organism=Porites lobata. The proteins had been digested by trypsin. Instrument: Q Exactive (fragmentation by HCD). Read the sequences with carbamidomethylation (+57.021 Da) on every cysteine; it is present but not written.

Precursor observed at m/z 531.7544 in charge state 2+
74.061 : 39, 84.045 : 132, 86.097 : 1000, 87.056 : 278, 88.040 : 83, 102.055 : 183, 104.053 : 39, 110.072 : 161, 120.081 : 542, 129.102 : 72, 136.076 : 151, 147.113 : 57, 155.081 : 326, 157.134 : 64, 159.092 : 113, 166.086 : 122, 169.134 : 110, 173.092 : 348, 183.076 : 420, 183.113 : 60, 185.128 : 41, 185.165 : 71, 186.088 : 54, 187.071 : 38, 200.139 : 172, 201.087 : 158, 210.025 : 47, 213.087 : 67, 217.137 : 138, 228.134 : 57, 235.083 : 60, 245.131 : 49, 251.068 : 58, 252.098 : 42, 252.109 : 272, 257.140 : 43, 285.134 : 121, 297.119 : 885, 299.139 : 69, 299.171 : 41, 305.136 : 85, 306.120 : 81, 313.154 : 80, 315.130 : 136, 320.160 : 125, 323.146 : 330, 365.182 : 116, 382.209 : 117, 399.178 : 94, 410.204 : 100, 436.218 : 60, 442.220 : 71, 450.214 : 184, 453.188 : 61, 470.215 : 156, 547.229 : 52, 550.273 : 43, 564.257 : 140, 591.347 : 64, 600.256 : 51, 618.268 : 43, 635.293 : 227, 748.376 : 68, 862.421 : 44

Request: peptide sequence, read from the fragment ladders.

The neutral mass calculated from the precursor m/z 531.7544 and charge 2+ is 1061.494 Da.

y series, read from the C-terminus, beginning at water plus a proton (19.018):
y1 166.086: +147.068 = F
y2 313.154: +147.068 = F
y3 450.214: +137.060 = H
y4 564.257: +114.043 = N
y5 635.293: +71.036 = A
y6 748.376: +113.083 = L/I
y7 862.421: +114.045 = N
End of the y ladder to MH+: 200.08 = a gap that could be A + E

The b ladder begins at 1.007 (a proton) and is read from the N-terminus:
b2 201.087: +200.080 = a gap that could be A + E
b3 315.130: +114.043 = N

That gives <200.080>NLANHFF; these steps do not settle the rest. L stands for leucine or isoleucine, which have the same mass.

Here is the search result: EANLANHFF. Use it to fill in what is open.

The gap of 200.080 is EA, calculated 200.080.
The whole peptide comes to 1061.493 Da, against 1061.494 measured.

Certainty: 0.99
Labelled peaks:
imm(E-H2O) 84.05
imm(L/I) 86.10
imm(N) 87.06
a1 102.06
imm(H) 110.07
imm(F) 120.08
internal LA-CO 157.13
y1 166.09
a2 173.09
b2-H2O 183.08
internal LA 185.13
internal AN 186.09
internal NL-CO 200.14
b2 201.09
internal NL 228.13
internal NH 252.11
internal HF-CO 257.14
internal HF 285.13
b3-H2O 297.12
internal ANL 299.17
y2 313.15
b3 315.13
internal ANH 323.15
internal NHF 399.18
b4-H2O 410.20
y3 450.21
internal ANHF 470.22
y4-NH3 547.23
y4 564.26
y5-NH3 618.27
y5 635.29
y6 748.38
y7 862.42